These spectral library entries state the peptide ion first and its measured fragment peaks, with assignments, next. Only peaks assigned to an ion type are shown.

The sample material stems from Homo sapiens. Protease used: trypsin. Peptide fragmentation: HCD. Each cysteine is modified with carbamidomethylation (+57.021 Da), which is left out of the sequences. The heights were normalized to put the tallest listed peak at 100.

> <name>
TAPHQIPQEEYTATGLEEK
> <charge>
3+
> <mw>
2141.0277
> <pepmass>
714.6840
m/z,intensità,assegnazione
102.056,15,E immonium
110.072,21,H immonium
129.103,55,y1-H2O
130.087,14,y1-NH3
136.076,63,Y immonium
145.097,32,a2
147.113,40,y1
173.093,20,b2
242.150,32,a3
258.147,17,y2-H2O
276.157,15,y2
355.164,24,int PQE
363.178,15,int PHQ
476.265,34,int PHQI
484.203,26,int PQEE
501.758,21,b9(2+)
535.262,25,b5
566.280,14,b10(2+)
575.304,35,y5
630.340,17,b6-H2O
648.349,100,b6
676.355,48,y6
739.350,15,y13-NH3(2+)
747.390,60,y7
747.857,17,y13(2+)
848.436,71,y8
1011.496,54,y9
1122.534,14,y10-H2O
1131.556,26,b10
1140.549,20,y10
1269.590,16,y11
Probability: 0.99

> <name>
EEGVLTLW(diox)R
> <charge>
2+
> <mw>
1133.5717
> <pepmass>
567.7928
m/z,intensità,assegnazione
102.056,11,a1
175.119,17,y1
187.143,5,int LT-CO
215.140,8,int LT
231.097,30,a2
241.082,24,b2-H2O
259.093,22,b2
298.103,14,b3-H2O
316.115,11,b3
376.160,9,y2-NH3
393.186,7,y2
397.171,16,b4-H2O
506.272,22,y3
607.321,69,y4
702.391,6,y5-H2O
720.405,100,y5
819.466,6,y6
876.495,36,y7
Probability: 0.90

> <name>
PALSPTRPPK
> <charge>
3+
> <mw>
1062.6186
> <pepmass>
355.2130
m/z,intensità,assegnazione
101.108,4,K immonium
129.103,31,y1-H2O
130.087,11,y1-NH3
141.102,7,a2
147.113,35,y1
169.097,7,b2
226.155,44,y2-H2O
244.166,100,y2
341.220,2,y3
348.214,9,y6(2+)
391.730,5,y7(2+)
410.739,2,b8(2+)
598.369,3,y5
695.421,7,y6
782.454,6,y7
Probability: 0.98

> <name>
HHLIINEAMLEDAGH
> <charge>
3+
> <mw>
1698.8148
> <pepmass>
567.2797
m/z,intensità,assegnazione
102.056,46,E immonium
104.054,100,M immonium
110.072,64,H immonium
156.077,85,y1
213.100,53,y2
244.092,29,int DAG
275.125,35,b2
284.135,44,y3
364.715,37,b6(2+)
370.199,18,b3-H2O
388.210,35,b3
399.163,44,y4
429.236,68,b7(2+)
464.755,19,b8(2+)
510.194,29,y5-H2O
528.205,58,y5
614.380,40,b5
641.289,73,y6
728.422,39,b6
772.331,48,y7
843.362,19,y8
857.467,32,b7
928.503,46,b8
Probability: 0.99